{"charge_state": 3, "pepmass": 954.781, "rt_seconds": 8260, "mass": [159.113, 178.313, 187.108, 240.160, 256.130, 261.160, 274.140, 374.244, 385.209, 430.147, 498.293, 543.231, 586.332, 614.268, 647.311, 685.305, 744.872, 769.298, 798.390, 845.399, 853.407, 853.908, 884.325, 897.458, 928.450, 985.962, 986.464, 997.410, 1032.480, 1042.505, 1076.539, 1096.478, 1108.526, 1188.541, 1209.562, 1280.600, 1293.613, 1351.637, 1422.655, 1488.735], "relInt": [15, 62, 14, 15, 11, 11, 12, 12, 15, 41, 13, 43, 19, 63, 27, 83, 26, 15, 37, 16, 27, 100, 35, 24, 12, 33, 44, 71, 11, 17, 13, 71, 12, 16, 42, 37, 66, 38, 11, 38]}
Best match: SVSLTC[Carbamidomethyl]MIN[Deamidated]GFYPSDISVEWEKNGK
P(correct): 90%
PTMs: carbamidomethylation on C6 and deamidation on N9
Chemical formula: C126H192N30O42S2
Theoretical neutral mass: 2861.3252 Da
Bonds covered: 7 of 24
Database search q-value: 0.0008
Precursor neutral mass: 2861.321 Da
Peaks accounted for:
m/z 159.113: a2+
m/z 187.108: b2+
m/z 256.130: b3-H2O+
m/z 274.140: b3+
m/z 744.872: y13++
m/z 928.450: y16++
m/z 985.962: y17++
m/z 986.464: y17++ isotope
m/z 1042.505: y18++
m/z 1076.539: y9+
m/z 1488.735: y13+

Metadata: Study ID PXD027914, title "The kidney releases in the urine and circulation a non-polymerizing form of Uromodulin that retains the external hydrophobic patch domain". The sample is from Homo sapiens. Conditions of this sample: method: Orbitrap Fusion Lumos, trypsin digest, EThcD. The sample was digested using trypsin. Precursor fragmentation: HCD.